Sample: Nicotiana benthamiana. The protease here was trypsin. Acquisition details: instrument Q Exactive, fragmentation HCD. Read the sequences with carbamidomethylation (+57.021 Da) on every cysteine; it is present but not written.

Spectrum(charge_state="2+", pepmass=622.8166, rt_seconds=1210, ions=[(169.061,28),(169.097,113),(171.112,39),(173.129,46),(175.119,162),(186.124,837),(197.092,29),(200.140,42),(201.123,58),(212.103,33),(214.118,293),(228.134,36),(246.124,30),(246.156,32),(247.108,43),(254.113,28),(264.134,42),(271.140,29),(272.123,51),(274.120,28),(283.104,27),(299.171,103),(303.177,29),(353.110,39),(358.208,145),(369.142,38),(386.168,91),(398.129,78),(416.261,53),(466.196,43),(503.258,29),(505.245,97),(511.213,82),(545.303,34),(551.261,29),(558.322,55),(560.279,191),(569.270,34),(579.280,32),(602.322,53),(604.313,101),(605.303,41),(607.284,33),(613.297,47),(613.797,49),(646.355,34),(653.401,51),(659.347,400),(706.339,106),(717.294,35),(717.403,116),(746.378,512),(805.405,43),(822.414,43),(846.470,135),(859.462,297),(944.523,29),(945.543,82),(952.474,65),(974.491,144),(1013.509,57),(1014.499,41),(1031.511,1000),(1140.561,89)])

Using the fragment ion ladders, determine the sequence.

The neutral mass calculated from the precursor m/z 622.8166 and charge 2+ is 1243.619 Da.

From a start of water plus a proton (19.018), the y ions read from the C-terminal end:
y1 175.119: +156.101 = R
y2 303.177: +128.058 = Q
y3 416.261: +113.084 = L/I
y4 545.303: +129.042 = E
y5 602.322: +57.019 = G
y6 659.347: +57.025 = G
y7 746.378: +87.031 = S
y8 859.462: +113.084 = L/I
y9 974.491: +115.029 = D
y10 1031.511: +57.020 = G
Spacing between the final y ion and MH+: 213.11 = a gap, perhaps G + R, or N + V

b series (read from the N-terminus; start 1.007, a proton):
b2 214.118: +213.111 = a gap, perhaps G + R, or N + V
b3 271.140: +57.022 = G
b4 386.168: +115.028 = D

Combined: <213.111>GDLSGGELQR. These steps give only the mass of each gap. Each L may be isoleucine.

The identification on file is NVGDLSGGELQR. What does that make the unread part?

NV accounts for the 213.111 gap (calc. 213.111).
The peptide's calculated mass is 1243.616 Da.

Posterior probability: 99%
Assigned peaks: 173.13 is internal-LS-CO, 175.12 is y1, 186.12 is a2, 197.09 is b2-NH3, 201.12 is internal-LS, 214.12 is b2, 254.11 is b3-NH3, 271.14 is b3, 272.12 is internal-VGD, 303.18 is y2, 369.14 is b4-NH3, 386.17 is b4, 416.26 is y3, 545.30 is y4, 602.32 is y5, 659.35 is y6, 746.38 is y7, 859.46 is y8, 974.49 is y9, 1013.51 is y10-H2O, 1031.51 is y10